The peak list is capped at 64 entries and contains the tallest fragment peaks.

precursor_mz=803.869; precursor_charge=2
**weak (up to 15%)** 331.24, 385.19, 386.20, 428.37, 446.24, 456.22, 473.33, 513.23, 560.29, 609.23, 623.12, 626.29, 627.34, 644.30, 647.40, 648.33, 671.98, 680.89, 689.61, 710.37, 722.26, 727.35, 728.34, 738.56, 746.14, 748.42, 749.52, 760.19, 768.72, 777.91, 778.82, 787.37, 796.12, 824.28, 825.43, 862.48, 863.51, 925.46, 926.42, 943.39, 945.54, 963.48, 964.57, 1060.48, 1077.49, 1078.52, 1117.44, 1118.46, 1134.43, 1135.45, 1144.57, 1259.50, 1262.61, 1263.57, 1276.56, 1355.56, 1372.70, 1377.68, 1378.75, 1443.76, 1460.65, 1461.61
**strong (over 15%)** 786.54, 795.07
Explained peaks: y(3) +IAK at 331.24 | y(4) +D at 446.24 | y(5) +N at 560.29 | y(6) +S at 647.40 | y(7) +T at 748.42 | y(8) +N at 862.48 | y(9) +T at 963.48 | y(10) +N at 1077.49 | y(11) +G at 1134.43 | y(13) +GA at 1262.61 | y(14) +D at 1377.68 | b(13) at 1276.56 | y(11)-NH3 at 1117.44 | b(4)-NH3 at 385.19 | b(5)-NH3 at 456.22 | b(7)-NH3 at 627.34 | b(8)-NH3 at 728.34 | b(10)-NH3 at 943.39 | b(13)-NH3 at 1259.50 | precursor-H2O++ at 795.07 | b(4)-NH3 13C at 386.20 | y(6) 13C at 648.33 | y(7) 13C at 749.52 | y(8) 13C at 863.51 | y(9) 13C at 964.57 | y(10) 13C at 1078.52 | y(11)-NH3 13C at 1118.46 | y(13) 13C at 1263.57 | y(14) 13C at 1378.75
Best hit: QTDGAGNTNTSNDIAK, 0.99
Modified residues: none | Formula: C62H103N21O29 | Monoisotopic mass: 1605.7231 Da | Matched intensity: 60% | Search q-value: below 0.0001

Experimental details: Organisms in this study: Bathymodiolus thermophilus and Bathymodiolus azoricus. Sample details: material: gill tissue. Digestion of the proteins employed trypsin. Fragment masses are of low resolution, good to about 0.5 m/z.